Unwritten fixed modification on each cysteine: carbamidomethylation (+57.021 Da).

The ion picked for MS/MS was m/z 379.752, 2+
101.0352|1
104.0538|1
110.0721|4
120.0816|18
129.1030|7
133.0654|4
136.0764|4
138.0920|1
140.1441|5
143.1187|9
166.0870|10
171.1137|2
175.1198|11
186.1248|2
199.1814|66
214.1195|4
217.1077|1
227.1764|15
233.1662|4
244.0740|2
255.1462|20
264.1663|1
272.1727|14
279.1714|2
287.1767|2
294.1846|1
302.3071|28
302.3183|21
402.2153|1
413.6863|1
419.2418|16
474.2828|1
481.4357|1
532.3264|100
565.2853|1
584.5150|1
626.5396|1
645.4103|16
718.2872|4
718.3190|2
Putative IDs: unassigned

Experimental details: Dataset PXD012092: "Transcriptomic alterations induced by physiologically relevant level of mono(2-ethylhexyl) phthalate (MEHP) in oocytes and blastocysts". The sample derives from Bos taurus. Sample details: material: in vitro matured oocytes (pool of 200). Cleaved with trypsin. The instrument in this experiment was Q Exactive.